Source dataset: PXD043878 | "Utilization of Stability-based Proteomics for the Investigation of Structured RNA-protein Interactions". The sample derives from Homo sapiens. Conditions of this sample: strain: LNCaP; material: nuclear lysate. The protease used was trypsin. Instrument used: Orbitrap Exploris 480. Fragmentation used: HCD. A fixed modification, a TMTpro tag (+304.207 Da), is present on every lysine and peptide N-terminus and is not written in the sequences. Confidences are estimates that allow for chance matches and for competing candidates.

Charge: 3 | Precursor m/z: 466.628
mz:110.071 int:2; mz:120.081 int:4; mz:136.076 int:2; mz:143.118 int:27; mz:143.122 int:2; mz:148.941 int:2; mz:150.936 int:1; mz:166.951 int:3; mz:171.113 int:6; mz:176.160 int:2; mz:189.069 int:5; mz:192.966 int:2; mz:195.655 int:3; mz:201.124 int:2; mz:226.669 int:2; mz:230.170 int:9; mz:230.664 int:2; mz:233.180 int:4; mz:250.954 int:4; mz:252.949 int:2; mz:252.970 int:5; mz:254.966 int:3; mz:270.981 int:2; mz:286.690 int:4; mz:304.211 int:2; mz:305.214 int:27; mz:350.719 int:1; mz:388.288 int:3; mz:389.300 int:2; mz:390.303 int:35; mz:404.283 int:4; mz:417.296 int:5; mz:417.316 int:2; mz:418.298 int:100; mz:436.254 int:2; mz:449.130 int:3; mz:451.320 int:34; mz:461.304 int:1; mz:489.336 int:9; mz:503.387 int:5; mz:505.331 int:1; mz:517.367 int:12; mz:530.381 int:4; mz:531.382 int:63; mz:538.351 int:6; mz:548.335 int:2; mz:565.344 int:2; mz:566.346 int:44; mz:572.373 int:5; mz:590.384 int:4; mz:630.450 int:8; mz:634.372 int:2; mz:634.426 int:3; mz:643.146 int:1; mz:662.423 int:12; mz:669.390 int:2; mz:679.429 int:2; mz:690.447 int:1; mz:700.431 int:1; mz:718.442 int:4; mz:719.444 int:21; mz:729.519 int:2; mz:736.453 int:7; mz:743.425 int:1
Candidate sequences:
  IIMGLDK (confidence 99%)
Mods: only the fixed ones | Calculated mass: 1396.8609 Da | Source protein: Nuclear cap-binding protein subunit 2 (NCBP2, P52298) | Position in protein: 69-75 | Organism: Homo sapiens | Measured neutral mass: 1396.862 Da | Order not fixed by the main ion series: none
Fragment matches: 143.118 internal GL-CO, 171.113 internal GL, 189.069 internal MG, 305.214 whole tag, 390.303 a1, 418.298 b1, 451.320 y1, 503.387 a2, 531.382 b2, 548.335 y2-H2O, 566.346 y2, 634.426 a3, 662.423 b3, 679.429 y3, 718.442 y4-H2O, 719.444 b4, 736.453 y4